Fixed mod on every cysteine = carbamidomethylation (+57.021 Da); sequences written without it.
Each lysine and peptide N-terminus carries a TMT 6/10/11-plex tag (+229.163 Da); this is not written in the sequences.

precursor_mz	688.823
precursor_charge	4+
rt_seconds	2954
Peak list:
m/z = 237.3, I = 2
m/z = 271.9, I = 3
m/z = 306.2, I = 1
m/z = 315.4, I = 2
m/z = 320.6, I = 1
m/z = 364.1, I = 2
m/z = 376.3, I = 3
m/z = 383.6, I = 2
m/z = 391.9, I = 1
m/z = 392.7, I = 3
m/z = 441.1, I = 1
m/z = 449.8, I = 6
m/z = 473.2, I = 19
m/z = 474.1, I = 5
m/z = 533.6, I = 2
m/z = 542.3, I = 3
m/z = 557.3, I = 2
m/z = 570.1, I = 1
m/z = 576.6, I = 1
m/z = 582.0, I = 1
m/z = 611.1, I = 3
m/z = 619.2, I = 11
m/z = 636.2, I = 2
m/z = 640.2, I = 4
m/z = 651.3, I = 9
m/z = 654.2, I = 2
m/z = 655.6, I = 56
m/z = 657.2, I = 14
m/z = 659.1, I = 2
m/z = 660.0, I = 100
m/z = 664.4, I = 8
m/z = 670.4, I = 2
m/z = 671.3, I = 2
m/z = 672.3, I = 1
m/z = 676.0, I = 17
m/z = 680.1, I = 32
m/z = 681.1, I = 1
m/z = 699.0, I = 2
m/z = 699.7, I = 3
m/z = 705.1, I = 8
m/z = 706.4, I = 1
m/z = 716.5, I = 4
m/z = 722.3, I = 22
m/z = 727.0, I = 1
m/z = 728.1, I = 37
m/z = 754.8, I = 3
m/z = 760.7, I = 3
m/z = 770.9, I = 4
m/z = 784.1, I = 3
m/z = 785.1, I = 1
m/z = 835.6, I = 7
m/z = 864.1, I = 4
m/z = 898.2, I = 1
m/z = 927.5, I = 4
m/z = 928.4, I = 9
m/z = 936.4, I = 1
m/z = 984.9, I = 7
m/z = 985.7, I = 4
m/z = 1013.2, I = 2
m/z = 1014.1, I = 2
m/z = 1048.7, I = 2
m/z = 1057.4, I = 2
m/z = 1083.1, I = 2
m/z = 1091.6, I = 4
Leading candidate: WLHSGRGDDASEEGQNGSS[+79.9663]PK
P(correct): 95%
Calculated mass: 2751.2655 Da; Share of listed intensity explained: 37%; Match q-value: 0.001; Protein: Alpha-adducin (Add1, Q9QYC0); Protein positions: 447-467; Protein's organism: Mus musculus; Precursor neutral mass: 2751.263 Da; Residues whose order the peaks leave open: W1-E12
Peak assignments: [(376.3, "y1"), (473.2, "y2"), (237.3, "y2(2+)"), (640.2, "y3"), (392.7, "y5(2+)"), (449.8, "y6(2+)"), (770.9, "b12(2+)"), (835.6, "b13(2+)"), (864.1, "b14(2+)"), (619.2, "b15(3+)"), (984.9, "b16(2+)"), (657.2, "b16(3+)"), (676.0, "b17(3+)"), (705.1, "b18(3+)"), (271.9, "y3-H3PO4(2+)"), (1091.6, "b19-H3PO4(2+)"), (728.1, "b19-H3PO4(3+)"), (928.4, "y7-H3PO4 or b15(2+)"), (664.4, "precursor-H3PO4(4+)"), (474.1, "y2+i")]

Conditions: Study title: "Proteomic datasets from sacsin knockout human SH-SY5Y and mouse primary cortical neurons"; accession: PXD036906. Sample species: Mus musculus. Protease used: trypsin. Fragmentation technique: CID. Fragments were measured at unit resolution, so match them within 0.5 m/z.